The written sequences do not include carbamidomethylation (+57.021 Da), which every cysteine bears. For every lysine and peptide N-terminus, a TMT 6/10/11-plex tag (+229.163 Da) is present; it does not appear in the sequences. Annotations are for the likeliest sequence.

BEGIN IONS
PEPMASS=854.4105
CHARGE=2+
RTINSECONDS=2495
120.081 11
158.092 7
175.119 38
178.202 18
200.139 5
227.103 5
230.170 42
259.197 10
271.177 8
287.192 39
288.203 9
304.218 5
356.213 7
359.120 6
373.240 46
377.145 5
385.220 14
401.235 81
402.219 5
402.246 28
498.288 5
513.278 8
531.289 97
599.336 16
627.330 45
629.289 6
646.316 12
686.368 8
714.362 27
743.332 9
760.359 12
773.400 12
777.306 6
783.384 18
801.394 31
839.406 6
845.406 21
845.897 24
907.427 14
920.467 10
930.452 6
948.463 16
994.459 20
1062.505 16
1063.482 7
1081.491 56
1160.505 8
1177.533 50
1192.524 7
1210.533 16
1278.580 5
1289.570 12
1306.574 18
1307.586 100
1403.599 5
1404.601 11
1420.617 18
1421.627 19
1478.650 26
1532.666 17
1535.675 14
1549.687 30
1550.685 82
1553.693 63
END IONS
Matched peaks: 175.119 y(1) | 288.203 y(2) | 402.246 y(3) | 531.289 y(4) | 646.316 y(5) | 760.359 y(6) | 907.427 y(7) | 994.459 y(8) | 1081.491 y(9) | 1210.533 y(10) | 1307.586 y(11) | 1421.627 y(12) | 287.192 b(1) | 401.235 b(2) | 498.288 b(3) | 627.330 b(4) | 714.362 b(5) | 801.394 b(6) | 948.463 b(7) | 1062.505 b(8) | 1177.533 b(9) | 1306.574 b(10) | 1420.617 b(11) | 158.092 y(1)-NH3 | 271.177 y(2)-NH3 | 385.220 y(3)-NH3 | 513.278 y(4)-H2O | 629.289 y(5)-NH3 | 743.332 y(6)-NH3 | 1063.482 y(9)-H2O | 1192.524 y(10)-H2O | 1404.601 y(12)-NH3 | 783.384 b(6)-H2O | 930.452 b(7)-H2O | 1160.505 b(9)-NH3 | 1403.599 b(11)-NH3 | 259.197 a(1) | 373.240 a(2) | 599.336 a(4) | 686.368 a(5) | 773.400 a(6) | 920.467 a(7) | 1278.580 a(10) | 845.406 precursor-H2O^2 | 845.897 precursor-NH3^2 | 227.103 internal PE | 359.120 internal NDE | 377.145 internal FND | 120.081 F immonium | 230.170 tag ion
Best match: GNPESSFNDENLR (prob. 99%)
Mods: only the fixed ones
Formula: C68[13C]4H111N20[15N]O27
Calculated monoisotopic mass: 1706.8063 Da
Error: +0.1 ppm
Intensity explained: 79%

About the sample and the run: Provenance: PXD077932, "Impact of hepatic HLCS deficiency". Organism: Mus musculus. Sample conditions: run type: fraction series; material: liver; genotype: Hlcs floxed; time: 24 h fasted; tmt mix: eGFP-injected control and iCre-injected Hlcs liver knockout; fraction: 4. Digested with trypsin. Peptides were fragmented with HCD and the spectra were recorded on Orbitrap Fusion Lumos.